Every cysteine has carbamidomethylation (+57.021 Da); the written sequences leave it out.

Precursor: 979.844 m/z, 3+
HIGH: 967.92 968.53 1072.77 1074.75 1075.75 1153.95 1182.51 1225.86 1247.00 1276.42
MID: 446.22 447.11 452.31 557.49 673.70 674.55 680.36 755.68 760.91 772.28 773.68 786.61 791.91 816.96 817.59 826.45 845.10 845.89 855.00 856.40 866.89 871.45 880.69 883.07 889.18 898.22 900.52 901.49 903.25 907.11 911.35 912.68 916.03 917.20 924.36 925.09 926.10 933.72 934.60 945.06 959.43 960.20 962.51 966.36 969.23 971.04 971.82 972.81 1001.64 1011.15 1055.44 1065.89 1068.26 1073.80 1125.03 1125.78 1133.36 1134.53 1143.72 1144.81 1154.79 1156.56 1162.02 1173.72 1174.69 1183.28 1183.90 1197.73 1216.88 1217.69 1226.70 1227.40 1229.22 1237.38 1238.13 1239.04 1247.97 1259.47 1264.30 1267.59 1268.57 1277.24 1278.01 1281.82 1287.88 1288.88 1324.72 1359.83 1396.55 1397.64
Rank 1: ATTITSGGTPVQIDNTAGSATANLGAVSLVK with a sodium ion in place of a proton (+21.982 Da); the site is not settled 90%
Observed mass: 2936.510 Da
Annotation:
- y4, 446.22
- y8, 786.61
- y18²⁺, 856.40
- y9, 900.52
- y19²⁺, 912.68
- b20²⁺, 933.72
- b11-H2O, 968.53
- y10, 971.82
- y10 13C, 972.81
- y11, 1072.77
- y11 13C, 1073.80
- y22²⁺, 1074.75
- y23²⁺, 1125.03
- b24²⁺, 1133.36
- y12, 1143.72
- y24²⁺, 1153.95
- b25²⁺, 1162.02
- y25²⁺, 1182.51
- y26²⁺, 1225.86
- b27²⁺, 1247.00
- y27²⁺, 1276.42
- y14, 1287.88
- y14 13C, 1288.88
- b30²⁺, 1396.55

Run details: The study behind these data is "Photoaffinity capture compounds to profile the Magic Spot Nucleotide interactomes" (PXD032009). Species listed for the study: Escherichia coli and Salmonella enterica subsp. enterica serovar Typhimurium. Peptides were generated by digestion with trypsin. Fragment m/z values are accurate only to about 0.5.